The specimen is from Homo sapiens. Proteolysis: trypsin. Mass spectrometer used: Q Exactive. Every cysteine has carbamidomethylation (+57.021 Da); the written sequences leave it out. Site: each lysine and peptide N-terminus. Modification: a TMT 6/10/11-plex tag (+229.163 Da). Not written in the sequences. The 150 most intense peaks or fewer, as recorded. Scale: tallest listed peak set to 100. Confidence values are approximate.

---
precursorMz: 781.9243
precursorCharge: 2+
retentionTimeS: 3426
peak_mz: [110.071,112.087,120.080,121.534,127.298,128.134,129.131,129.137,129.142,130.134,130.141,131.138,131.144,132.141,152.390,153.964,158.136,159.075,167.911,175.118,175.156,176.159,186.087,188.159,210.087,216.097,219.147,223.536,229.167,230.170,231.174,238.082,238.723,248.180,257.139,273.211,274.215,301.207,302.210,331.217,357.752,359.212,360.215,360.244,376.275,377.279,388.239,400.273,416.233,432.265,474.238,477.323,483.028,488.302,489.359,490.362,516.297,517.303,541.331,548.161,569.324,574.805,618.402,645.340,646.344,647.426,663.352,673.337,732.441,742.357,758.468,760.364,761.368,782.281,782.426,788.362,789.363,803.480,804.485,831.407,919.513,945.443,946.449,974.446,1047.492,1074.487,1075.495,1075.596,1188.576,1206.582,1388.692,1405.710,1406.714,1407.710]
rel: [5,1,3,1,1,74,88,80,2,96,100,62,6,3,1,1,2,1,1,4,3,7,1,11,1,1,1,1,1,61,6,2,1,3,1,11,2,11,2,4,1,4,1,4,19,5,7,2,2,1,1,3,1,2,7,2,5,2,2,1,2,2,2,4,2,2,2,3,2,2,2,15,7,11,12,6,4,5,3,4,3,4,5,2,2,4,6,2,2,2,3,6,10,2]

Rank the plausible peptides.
{"ASQEDANEIK": "high"}

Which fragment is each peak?
128.134 = reporter, 129.131 = reporter, 129.137 = reporter, 129.142 = reporter, 130.134 = reporter, 130.141 = reporter, 131.138 = reporter, 131.144 = reporter, 132.141 = reporter iso1, 230.170 = whole tag, 231.174 = whole tag iso1, 273.211 = a1, 274.215 = a1 iso1, 301.207 = b1, 302.210 = b1 iso1, 360.244 = a2, 376.275 = y1, 377.279 = y1 iso1, 388.239 = b2, 488.302 = a3, 489.359 = y2, 490.362 = y2 iso1, 516.297 = b3, 517.303 = b3 iso1, 618.402 = y3, 645.340 = b4, 646.344 = b4 iso1, 732.441 = y4, 742.357 = b5-18, 760.364 = b5, 761.368 = b5 iso1, 803.480 = y5, 804.485 = y5 iso1, 831.407 = b6, 945.443 = b7, 1074.487 = b8